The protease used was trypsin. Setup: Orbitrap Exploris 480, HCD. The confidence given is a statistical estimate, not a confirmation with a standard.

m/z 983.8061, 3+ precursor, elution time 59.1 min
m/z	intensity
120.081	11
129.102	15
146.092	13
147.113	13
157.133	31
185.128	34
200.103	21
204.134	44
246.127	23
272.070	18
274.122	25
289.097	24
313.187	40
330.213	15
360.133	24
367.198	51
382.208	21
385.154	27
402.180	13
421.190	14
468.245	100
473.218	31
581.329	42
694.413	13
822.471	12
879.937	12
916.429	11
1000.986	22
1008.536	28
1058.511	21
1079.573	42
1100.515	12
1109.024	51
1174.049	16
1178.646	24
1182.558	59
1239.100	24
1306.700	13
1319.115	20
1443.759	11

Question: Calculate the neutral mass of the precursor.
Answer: With 1.00728 as the proton mass, (m/z − 1.00728) × 3 = 2948.396 Da.

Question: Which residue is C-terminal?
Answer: K, that is, lysine.

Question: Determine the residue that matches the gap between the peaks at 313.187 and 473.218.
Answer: The separation is 160.031, consistent with cysteine (C) with carbamidomethylation at residue mass 160.031.

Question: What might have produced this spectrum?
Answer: IAQC(cam)LFTDNQGEEHQVAGEQIITYGK (near certain, 99%)

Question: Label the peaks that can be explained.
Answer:
y1	147.113
y2	204.134
y3	367.198
y4	468.245
y5	581.329
y6	694.413
y7	822.471
y9	1008.536
y10	1079.573
y11	1178.646
y12	1306.700
y13	1443.759
y16++	879.937
y18++	1000.986
y20++	1109.024
y21++	1182.558
y22++	1239.100
y23++	1319.115
b2	185.128
b3	313.187
b4	473.218
y1-H2O	129.102
y20-NH3++	1100.515
y21-NH3++	1174.049
a2	157.133
int. AQ	200.103
int. C(cam)L-CO	246.127
int. C(cam)L	274.122
int. QC(cam)	289.097
int. AQC(cam)	360.133
int. QC(cam)L	402.180
int. C(cam)LF	421.190
immonium F	120.081

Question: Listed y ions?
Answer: y1, y2, y3, y4, y5, y6, y7, y9, y10, y11, y12, y13, y16, y18, y20, y21, y22 and y23.

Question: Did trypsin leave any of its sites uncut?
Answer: No missed cleavages.

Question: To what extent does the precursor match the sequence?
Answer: Referenced to the computed m/z of 983.8064, the error is -0.3 ppm.

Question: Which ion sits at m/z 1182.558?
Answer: Identity of m/z 1182.558: y21++ - the last 21 residues (FTDNQGEEHQVAGEQIITYGK), charge 2+.